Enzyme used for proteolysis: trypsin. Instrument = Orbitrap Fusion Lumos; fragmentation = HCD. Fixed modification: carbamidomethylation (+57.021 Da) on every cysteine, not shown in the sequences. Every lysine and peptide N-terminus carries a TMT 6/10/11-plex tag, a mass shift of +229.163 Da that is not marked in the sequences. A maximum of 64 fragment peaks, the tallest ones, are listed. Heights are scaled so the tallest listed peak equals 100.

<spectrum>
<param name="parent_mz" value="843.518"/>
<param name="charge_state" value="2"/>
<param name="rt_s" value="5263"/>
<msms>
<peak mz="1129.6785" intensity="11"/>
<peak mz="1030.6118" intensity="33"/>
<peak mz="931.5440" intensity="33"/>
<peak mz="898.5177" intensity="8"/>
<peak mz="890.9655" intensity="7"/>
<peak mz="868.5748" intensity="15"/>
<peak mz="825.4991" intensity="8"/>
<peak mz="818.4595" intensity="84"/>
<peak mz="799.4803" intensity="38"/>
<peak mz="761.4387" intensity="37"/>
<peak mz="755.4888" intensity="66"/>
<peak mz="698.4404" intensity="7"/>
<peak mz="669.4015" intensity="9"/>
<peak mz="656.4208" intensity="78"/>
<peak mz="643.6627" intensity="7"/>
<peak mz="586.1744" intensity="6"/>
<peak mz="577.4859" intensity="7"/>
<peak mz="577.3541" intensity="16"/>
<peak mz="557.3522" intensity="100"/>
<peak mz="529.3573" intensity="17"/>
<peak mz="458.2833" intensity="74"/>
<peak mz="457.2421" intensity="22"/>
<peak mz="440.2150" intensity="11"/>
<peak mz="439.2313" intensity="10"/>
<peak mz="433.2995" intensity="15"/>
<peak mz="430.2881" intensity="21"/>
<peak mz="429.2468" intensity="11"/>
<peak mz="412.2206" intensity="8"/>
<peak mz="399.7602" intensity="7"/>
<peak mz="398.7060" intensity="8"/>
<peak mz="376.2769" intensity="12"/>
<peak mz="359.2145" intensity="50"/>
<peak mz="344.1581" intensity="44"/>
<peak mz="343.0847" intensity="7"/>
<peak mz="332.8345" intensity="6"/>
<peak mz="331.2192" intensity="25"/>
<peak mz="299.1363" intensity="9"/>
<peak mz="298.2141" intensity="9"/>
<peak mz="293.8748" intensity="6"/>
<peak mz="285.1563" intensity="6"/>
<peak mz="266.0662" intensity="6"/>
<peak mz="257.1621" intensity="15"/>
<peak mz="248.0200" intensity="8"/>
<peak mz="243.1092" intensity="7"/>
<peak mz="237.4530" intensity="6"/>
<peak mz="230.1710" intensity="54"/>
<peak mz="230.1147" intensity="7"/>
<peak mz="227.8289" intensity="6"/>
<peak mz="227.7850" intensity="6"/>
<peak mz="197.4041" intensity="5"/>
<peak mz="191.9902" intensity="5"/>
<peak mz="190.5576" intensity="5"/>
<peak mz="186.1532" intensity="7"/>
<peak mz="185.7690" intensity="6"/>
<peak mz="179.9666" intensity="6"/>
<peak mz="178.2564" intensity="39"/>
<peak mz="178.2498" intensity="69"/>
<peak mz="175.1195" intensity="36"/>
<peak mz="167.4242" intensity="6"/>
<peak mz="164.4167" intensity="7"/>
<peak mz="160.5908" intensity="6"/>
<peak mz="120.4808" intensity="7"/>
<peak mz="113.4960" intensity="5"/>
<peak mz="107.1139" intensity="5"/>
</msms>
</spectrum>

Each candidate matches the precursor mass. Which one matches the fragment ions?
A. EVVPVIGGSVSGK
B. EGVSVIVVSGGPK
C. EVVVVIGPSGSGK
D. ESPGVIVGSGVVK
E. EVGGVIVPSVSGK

It's C: EVVVVIGPSGSGK. In terms of matched b and y ions, the counts are 6 for A, 2 for B, 14 for C, 2 for D and 4 for E.

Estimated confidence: 99%
Fragment assignments: cleaved tag (230.1710) | internal VVV (298.2141) | internal GPSG (299.1363) | a1 (331.2192) | b1 (359.2145) | y1 (376.2769) | a2 (430.2881) | y2 (433.2995) | b2 (458.2833) | a3 (529.3573) | b3 (557.3522) | y4 (577.3541) | b4 (656.4208) | b5 (755.4888) | y6 (761.4387) | y7 (818.4595) | b6 (868.5748) | y8 (931.5440) | y9 (1030.6118) | y10 (1129.6785)